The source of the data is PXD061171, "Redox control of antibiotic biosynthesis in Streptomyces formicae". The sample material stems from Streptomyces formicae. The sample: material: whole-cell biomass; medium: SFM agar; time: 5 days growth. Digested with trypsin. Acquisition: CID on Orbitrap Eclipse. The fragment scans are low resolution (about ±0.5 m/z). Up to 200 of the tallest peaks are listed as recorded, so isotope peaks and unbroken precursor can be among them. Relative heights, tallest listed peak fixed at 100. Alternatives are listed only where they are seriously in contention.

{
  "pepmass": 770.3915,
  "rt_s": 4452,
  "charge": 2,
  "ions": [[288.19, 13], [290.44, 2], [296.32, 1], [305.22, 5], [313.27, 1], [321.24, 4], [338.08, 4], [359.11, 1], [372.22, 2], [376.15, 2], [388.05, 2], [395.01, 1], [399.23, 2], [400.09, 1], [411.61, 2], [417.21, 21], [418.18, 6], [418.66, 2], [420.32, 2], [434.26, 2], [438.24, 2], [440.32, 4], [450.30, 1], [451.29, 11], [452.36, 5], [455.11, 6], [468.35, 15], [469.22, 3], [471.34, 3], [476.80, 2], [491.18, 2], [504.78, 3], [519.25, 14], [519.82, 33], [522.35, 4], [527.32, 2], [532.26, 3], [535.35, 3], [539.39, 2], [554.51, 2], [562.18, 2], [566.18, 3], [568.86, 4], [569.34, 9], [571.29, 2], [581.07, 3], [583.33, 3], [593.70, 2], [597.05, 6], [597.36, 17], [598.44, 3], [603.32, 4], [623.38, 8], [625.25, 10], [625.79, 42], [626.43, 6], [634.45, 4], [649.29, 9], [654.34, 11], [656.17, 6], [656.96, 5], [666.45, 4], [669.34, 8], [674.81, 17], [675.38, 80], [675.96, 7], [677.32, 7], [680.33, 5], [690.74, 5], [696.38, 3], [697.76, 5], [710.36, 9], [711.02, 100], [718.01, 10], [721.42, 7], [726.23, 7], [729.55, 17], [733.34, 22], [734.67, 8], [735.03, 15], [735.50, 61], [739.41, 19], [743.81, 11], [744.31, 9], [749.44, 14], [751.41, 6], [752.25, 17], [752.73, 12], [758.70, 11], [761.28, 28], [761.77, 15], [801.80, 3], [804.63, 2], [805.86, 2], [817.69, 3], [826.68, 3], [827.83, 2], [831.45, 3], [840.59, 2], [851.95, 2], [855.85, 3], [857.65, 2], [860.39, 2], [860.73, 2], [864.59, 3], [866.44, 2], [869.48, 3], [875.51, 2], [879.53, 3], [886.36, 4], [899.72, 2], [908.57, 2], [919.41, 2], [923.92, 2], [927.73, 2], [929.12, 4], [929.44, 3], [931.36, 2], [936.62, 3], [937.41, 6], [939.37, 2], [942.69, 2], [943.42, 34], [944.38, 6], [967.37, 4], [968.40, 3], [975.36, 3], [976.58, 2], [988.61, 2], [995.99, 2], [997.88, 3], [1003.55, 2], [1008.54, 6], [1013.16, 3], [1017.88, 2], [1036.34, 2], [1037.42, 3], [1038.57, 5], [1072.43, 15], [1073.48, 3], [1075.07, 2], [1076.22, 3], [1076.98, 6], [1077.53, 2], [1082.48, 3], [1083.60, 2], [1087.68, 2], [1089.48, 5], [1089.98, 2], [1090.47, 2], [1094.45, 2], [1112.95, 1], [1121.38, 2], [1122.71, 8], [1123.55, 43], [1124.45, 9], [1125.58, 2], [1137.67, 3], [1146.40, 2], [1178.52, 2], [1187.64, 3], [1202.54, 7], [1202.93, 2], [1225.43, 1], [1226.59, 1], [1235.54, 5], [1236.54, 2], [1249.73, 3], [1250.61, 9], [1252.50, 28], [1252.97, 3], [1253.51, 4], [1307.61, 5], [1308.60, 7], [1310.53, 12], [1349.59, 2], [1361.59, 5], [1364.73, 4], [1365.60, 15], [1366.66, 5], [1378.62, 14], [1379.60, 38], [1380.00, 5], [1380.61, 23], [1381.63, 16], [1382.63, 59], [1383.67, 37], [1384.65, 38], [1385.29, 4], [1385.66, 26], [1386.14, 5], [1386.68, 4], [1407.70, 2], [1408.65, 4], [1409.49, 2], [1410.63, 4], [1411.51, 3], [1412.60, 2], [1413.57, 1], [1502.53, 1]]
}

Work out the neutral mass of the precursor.
The calculation (m/z − 1.00728) × 2 returns 1538.768 Da.

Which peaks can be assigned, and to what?
288.19 y_2 | 399.23 y_3-18 | 417.21 y_3 | 418.18 y_3 13C | 440.32 a_1 | 468.35 b_1 | 469.22 b_1 13C | 532.26 y_4 | 569.34 a_2 | 597.36 b_2 | 598.44 b_2 13C | 603.32 y_5 | 654.34 b_3 | 733.34 b_4-18 | 751.41 b_4 | 761.28 p-18^2 | 886.36 y_7 | 937.41 b_5 | 943.42 y_8 | 944.38 y_8 13C | 1008.54 b_6 | 1072.43 y_9 | 1073.48 y_9 13C | 1123.55 b_7 | 1124.45 b_7 13C | 1252.50 b_8 | 1365.60 b_9 | 1366.66 b_9 13C

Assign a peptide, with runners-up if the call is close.
  [TMTpro]-YEGPWADELR (almost certain, 99%)

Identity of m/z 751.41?
mz=751.41; ion=b_4; description=the first 4 residues (YEGP), charge 1+

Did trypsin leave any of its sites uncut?
No missed cleavages.